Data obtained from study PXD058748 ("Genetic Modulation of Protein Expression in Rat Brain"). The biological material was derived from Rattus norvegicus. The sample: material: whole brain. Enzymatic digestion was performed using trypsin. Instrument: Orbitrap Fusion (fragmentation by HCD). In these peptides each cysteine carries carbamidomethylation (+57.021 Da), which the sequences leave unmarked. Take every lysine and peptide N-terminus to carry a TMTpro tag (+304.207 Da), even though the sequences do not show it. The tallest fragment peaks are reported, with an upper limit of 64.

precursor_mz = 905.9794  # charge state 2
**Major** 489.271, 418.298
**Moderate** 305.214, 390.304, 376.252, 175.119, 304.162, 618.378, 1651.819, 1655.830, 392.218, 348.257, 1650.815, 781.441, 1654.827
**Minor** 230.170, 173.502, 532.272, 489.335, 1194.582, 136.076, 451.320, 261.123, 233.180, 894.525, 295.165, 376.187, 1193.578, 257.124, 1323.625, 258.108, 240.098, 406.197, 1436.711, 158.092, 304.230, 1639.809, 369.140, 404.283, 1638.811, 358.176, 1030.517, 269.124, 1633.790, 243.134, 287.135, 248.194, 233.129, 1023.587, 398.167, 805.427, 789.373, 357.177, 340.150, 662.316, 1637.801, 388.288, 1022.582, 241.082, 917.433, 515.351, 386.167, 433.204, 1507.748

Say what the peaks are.
175.119 is y1, 304.162 is y2, 433.204 is y3, 532.272 is y4, 789.373 is y6, 917.433 is y7, 1030.517 is y8, 1193.578 is y9, 376.252 is b1, 489.335 is b2, 618.378 is b3, 781.441 is b4, 894.525 is b5, 1022.582 is b6, 158.092 is y1-NH3, 287.135 is y2-NH3, 348.257 is a1, 357.177 is internal QEV, 386.167 is internal QQE, 406.197 is internal LEY, 136.076 is Imm-Y, 305.214 is cleaved tag, 1023.587 is b6 13C

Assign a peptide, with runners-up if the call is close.
ALEYLQQEVEER [high, 99%]

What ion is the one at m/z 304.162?
Assignment for m/z 304.162: y2, i.e. the last 2 residues (ER), charge 1+.

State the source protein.
Spliceosome associated factor 3, U4/U6 recycling protein (Sart3, D3ZAS8), residues 469 to 480.